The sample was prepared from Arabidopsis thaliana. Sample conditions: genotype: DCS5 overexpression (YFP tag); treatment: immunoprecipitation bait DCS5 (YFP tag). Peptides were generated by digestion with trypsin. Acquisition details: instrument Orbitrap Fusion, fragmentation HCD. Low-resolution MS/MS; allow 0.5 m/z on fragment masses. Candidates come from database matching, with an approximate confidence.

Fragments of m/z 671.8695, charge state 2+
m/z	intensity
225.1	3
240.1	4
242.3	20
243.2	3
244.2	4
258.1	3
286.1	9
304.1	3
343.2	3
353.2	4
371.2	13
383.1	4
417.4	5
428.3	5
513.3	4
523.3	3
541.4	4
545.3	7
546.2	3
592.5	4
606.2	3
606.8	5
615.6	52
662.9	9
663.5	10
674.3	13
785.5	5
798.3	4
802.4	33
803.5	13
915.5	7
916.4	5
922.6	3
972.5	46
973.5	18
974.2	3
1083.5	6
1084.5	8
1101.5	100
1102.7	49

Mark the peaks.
[(225.1, "b2-NH3"), (242.3, "b2"), (286.1, "y2-H2O"), (304.1, "y2"), (343.2, "a3"), (353.2, "b3-H2O"), (371.2, "b3"), (417.4, "y3"), (428.3, "b4"), (513.3, "a5"), (523.3, "b5-H2O"), (541.4, "b5"), (545.3, "y4"), (546.2, "y4 isotope"), (615.6, "y10 2+"), (662.9, "parent-H2O 2+"), (674.3, "y5"), (785.5, "y6-NH3"), (798.3, "b7"), (802.4, "y6"), (803.5, "y6 isotope"), (915.5, "y7"), (916.4, "y7 isotope"), (972.5, "y8"), (973.5, "y8 isotope"), (1083.5, "y9-H2O"), (1084.5, "y9-NH3"), (1101.5, "y9"), (1102.7, "y9 isotope")]

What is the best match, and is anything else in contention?
LKEGIQEQLER [very strong]